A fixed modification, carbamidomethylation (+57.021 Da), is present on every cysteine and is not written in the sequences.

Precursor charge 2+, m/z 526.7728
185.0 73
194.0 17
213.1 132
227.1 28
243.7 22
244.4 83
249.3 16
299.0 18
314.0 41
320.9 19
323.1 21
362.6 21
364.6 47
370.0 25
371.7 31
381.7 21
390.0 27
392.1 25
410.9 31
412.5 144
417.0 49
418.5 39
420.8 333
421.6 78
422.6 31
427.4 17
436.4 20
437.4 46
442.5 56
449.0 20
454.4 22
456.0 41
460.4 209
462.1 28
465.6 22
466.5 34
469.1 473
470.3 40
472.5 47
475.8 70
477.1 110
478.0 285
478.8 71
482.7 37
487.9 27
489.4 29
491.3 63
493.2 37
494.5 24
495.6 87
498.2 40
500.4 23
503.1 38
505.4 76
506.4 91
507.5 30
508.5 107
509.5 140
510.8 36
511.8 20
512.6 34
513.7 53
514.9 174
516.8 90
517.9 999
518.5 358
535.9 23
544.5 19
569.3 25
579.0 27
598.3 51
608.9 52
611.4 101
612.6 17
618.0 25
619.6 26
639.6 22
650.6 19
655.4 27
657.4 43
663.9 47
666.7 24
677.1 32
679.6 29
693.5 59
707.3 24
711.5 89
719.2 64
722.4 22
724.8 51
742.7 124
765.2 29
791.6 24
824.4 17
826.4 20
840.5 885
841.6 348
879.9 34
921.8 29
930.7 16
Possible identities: {"LVTQS(+79.97)SLPK": 0.50, "LVTQSS(+79.97)LPK": 0.50}
The peaks do not settle the modification site.
Observed mass: 1051.531 Da
Identified fragments (first sequence): b2 = 213.1, y2 = 244.4, y7(2+) = 420.8, b4 = 442.5, p-H3PO4(2+) = 478.0, p-H2O(2+) = 517.9, b6-H3PO4 = 598.3, y5 = 611.4, b7-H3PO4 = 711.5, y6-NH3 = 722.4, y7-H3PO4 = 742.7, y7 = 840.5, y7 iso1 = 841.6

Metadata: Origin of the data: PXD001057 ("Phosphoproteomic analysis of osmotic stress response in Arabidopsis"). Sample from Arabidopsis thaliana. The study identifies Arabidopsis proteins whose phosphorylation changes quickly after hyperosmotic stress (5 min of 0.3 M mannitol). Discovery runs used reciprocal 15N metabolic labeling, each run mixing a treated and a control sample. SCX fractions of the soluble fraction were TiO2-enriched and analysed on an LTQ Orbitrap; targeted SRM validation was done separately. Sample details: strain: Columbia-0; genotype: wild type; time: 10 d growth, 5 min treatment; medium: modified Murashige and Skoog liquid medium with 1% sucrose; extract: soluble fraction, phosphopeptides enriched by TiO2; fraction: SCX fraction 5. Which instrument? LTQ Orbitrap. Fragment m/z values are accurate only to about 0.5.